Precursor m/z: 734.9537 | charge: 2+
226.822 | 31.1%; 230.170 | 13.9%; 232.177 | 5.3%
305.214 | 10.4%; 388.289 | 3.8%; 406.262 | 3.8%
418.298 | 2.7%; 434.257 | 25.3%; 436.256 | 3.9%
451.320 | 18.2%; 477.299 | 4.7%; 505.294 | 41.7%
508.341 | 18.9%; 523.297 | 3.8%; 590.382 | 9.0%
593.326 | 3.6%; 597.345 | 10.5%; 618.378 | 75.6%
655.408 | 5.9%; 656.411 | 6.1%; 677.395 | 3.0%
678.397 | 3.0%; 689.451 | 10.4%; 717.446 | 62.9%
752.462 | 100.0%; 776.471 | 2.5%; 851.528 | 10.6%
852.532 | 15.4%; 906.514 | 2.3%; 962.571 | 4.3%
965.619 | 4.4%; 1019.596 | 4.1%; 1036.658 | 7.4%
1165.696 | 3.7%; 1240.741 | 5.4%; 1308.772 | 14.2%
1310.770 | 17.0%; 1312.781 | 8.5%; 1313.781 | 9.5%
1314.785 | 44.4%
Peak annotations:
ion	m/z
whole tag	305.214
a1	406.262
b1	434.257
y1	451.320
a2	477.299
b2	505.294
y2	508.341
a3	590.382
b3	618.378
y3	655.408
a4	689.451
b4	717.446
y4	752.462
y5	851.528
Matches:
1. [+304.2071]-EALVPFGK[+304.2071]	0.99
Precursor error: -1.2 ppm; Matched intensity: 63%; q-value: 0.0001; Observed mass: 1467.893 Da; Residues whose order the peaks leave open: none

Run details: Digestion was done with trypsin. Instrument of acquisition: Orbitrap Fusion Lumos.